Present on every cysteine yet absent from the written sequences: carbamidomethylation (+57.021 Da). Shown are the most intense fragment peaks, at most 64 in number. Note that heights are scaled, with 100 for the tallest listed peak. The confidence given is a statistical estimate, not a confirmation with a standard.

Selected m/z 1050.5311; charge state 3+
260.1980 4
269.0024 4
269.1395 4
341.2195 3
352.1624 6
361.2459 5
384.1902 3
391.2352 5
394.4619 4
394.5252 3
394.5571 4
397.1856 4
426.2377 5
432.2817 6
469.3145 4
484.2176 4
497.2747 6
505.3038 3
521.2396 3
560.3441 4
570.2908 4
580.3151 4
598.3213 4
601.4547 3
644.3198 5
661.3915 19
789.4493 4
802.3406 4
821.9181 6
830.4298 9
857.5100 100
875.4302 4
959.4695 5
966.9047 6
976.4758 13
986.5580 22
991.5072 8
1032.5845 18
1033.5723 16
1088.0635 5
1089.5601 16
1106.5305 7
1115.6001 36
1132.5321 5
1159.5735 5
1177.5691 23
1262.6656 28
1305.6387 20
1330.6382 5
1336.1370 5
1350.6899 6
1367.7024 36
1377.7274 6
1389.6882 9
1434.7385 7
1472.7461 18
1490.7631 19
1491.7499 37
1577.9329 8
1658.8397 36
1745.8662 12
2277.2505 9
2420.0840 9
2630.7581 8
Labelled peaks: no ion series assigned
Top hit: unassigned

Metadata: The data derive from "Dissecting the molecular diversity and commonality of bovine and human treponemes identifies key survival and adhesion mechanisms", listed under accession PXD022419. The sample: organism: Treponema phagedenis; material: cell pellet. The proteins underwent trypsin digestion. Analysis was carried out on Q Exactive.